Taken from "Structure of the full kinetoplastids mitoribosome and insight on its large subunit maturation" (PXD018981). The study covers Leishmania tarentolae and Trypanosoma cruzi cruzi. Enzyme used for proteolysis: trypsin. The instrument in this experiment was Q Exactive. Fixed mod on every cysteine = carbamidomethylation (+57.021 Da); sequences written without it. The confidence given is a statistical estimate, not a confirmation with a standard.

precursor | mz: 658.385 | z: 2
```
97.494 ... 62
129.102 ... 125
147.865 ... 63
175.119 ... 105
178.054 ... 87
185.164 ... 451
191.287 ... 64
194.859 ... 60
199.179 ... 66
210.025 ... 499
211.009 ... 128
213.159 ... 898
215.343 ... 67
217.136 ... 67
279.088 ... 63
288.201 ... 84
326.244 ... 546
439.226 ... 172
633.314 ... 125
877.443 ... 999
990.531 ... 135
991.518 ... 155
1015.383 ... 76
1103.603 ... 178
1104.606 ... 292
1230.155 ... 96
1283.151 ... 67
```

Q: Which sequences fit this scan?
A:
* IVLLPFSEEIR - 99%

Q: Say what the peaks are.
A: 175.119 y1 | 185.164 a2 | 213.159 b2 | 288.201 y2 | 326.244 b3 | 439.226 y7++ | 633.314 y5 | 877.443 y7 | 990.531 y8 | 1103.603 y9

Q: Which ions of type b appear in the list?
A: b2 and b3.

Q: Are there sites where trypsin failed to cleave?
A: None were missed.

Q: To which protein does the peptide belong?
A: Uncharacterized protein (C3747_9g87, A0A2V2XLE3, Trypanosoma cruzi), residues 646 to 656 (shared; other genes: 2).

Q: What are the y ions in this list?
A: y1, y2, y5, y7, y8 and y9.